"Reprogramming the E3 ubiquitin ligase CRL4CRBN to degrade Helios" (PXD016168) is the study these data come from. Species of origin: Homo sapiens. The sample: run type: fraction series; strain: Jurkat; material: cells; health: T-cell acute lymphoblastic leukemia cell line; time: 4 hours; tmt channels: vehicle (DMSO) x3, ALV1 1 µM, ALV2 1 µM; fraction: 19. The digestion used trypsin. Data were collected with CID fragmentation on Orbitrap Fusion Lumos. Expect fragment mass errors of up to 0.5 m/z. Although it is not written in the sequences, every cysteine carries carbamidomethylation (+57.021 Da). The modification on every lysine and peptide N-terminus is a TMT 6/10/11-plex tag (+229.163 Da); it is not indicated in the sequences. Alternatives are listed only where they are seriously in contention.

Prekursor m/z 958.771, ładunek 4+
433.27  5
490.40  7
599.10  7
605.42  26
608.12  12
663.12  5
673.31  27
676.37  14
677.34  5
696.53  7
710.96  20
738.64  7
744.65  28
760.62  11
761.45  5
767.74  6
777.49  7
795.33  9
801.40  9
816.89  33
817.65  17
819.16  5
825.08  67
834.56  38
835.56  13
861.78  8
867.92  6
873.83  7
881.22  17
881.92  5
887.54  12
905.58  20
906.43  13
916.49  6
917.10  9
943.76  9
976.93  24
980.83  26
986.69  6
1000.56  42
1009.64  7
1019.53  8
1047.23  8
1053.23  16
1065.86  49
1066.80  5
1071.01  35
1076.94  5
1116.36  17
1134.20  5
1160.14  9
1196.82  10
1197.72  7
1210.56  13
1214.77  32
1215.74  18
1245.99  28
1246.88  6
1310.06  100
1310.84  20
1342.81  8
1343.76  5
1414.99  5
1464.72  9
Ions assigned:
* 433.27 = y2
* 490.40 = y3
* 605.42 = y4
* 608.12 = y11^2+
* 676.37 = y5
* 677.34 = y5 M+1
* 696.53 = b13^2+
* 760.62 = b14^2+
* 777.49 = y6
* 801.40 = y15^2+
* 816.89 = b15^2+
* 834.56 = y7
* 835.56 = y7 M+1
* 881.22 = b16^2+
* 887.54 = y8-H2O
* 905.58 = y8
* 906.43 = y8 M+1
* 916.49 = b17^2+
* 980.83 = b18^2+
* 986.69 = y9-H2O
* 1065.86 = b20^2+
* 1116.36 = b21^2+
* 1196.82 = y11-H2O
* 1210.56 = b23^2+
* 1214.77 = y11
* 1215.74 = y11 M+1
* 1245.99 = b24^2+
* 1310.06 = b25^2+
* 1342.81 = y12
* 1343.76 = y12 M+1
* 1414.99 = b27^2+
* 1464.72 = b28^2+
Putative peptide: APPSSSVTGAHVAQIQAQGITSTAQPLVAGTAN(deam)GGK
ID confidence: 98%
Elemental formula: C159[13C]8H277N45[15N]2O55; Explained intensity: 57%; Backbone bonds with an ion: 19 of 35; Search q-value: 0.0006; Source protein: Chromodomain-helicase-DNA-binding protein 8 (CHD8, Q9HCK8); Species: Homo sapiens; Residues whose order the peaks leave open: A1-A13, G19-I20, S22-T23, P26-L27, G35-K36